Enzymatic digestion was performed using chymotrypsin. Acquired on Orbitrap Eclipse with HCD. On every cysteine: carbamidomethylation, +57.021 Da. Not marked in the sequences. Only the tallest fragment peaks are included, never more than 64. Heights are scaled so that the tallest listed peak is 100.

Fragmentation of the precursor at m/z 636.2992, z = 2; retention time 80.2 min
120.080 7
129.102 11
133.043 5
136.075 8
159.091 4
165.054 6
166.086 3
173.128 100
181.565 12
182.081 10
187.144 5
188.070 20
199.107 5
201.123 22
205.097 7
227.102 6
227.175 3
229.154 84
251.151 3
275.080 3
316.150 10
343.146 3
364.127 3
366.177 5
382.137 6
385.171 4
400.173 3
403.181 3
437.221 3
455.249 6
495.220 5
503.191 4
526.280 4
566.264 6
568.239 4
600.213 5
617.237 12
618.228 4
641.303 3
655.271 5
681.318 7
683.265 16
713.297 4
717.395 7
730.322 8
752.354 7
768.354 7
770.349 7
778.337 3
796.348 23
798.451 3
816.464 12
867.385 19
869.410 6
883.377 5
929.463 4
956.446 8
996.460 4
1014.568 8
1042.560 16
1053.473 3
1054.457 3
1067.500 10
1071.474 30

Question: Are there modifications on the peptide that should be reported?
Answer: The answer is no.

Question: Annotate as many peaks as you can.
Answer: 205.10 (y1) | 526.28 (y4) | 641.30 (y5) | 770.35 (y6) | 869.41 (y7) | 956.45 (y8) | 1071.47 (y9) | 201.12 (b2) | 316.15 (b3) | 403.18 (b4) | 883.38 (b8) | 996.46 (b9) | 1067.50 (b10) | 385.17 (b4-H2O) | 173.13 (a2) | 364.13 (int EDH-H2O) | 366.18 (int DHL) | 382.14 (int EDH) | 495.22 (int EDHL) | 159.09 (imm W)

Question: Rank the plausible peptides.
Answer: SIDSVEDHLAW, probability 0.99

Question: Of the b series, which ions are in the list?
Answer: b2, b3, b4, b8, b9 and b10.

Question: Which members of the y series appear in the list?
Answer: y1, y4, y5, y6, y7, y8 and y9.

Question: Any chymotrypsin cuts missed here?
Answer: The peptide has 1, after L9.

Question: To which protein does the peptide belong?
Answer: Peroxiredoxin-6 (PRDX6, P30041), residues 72 to 82.